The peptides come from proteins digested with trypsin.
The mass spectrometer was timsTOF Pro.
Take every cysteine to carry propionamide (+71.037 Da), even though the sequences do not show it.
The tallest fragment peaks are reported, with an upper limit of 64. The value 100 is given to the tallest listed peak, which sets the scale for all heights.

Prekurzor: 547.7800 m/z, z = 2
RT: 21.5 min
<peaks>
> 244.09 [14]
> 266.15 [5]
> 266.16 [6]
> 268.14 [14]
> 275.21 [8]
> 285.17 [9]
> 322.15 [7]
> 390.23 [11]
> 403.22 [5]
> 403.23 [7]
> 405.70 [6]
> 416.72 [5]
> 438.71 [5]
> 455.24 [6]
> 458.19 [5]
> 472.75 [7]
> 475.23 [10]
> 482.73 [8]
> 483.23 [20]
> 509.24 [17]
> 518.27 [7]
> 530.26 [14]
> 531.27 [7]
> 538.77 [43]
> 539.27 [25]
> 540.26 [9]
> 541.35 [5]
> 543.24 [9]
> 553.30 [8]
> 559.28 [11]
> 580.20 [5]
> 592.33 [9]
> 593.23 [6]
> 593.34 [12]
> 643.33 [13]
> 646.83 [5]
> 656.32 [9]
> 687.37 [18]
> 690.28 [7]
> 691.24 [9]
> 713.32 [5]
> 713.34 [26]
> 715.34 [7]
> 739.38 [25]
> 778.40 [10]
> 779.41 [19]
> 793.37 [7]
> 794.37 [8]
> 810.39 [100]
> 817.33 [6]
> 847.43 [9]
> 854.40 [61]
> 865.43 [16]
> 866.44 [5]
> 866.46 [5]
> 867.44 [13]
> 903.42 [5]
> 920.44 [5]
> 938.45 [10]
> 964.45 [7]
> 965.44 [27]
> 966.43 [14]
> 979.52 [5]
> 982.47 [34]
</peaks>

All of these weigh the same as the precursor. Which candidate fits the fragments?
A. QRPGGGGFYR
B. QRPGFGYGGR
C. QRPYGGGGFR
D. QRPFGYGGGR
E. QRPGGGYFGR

It is B, QRPGFGYGGR. How many b and y ions does each candidate match? 6 for A, 8 for B, 5 for C, 6 for D and 6 for E.

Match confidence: 99%
Identified fragments:
* 268.14 = b2-NH3
* 285.17 = b2
* 405.70 = y8 2+
* 475.23 = y9-NH3 2+
* 509.24 = y5
* 538.77 = p-H2O 2+
* 539.27 = p-NH3 2+
* 643.33 = b6
* 656.32 = y6
* 713.34 = y7
* 793.37 = y8-NH3
* 794.37 = y8-NH3 13C
* 810.39 = y8
* 903.42 = b9-NH3
* 920.44 = b9